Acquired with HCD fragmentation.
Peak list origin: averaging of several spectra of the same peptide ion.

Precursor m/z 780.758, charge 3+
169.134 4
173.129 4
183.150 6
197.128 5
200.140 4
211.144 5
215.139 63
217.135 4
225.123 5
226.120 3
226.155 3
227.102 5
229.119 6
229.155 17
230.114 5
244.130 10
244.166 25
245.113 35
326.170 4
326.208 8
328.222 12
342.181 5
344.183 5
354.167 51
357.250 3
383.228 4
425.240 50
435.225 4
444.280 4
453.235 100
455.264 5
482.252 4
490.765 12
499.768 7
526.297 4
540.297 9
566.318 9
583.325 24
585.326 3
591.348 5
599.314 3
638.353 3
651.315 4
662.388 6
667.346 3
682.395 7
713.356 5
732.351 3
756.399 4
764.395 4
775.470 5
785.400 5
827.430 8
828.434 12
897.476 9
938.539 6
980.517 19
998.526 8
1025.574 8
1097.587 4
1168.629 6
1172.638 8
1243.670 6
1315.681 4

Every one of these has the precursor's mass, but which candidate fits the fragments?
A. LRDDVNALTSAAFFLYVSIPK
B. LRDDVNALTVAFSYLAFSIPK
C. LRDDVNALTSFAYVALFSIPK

B
Matched b and y ions: 9 for A, 17 for B and 11 for C.

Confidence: high
Interpreted peaks: y2 at 244.166, y3 at 357.250, y4 at 444.280, y5 at 591.348, y6 at 662.388, y7 at 775.470, y8 at 938.539, y9 at 1025.574, y10 at 1172.638, y11 at 1243.670, b5 at 599.314, b6 at 713.356, b8 at 897.476, b9 at 998.526, b9 2+ at 499.768, b10 at 1097.587, b11 at 1168.629, y2-H2O at 226.155, b9-H2O at 980.517, b9-H2O 2+ at 490.765, b10-H2O 2+ at 540.297, int SYLA at 435.225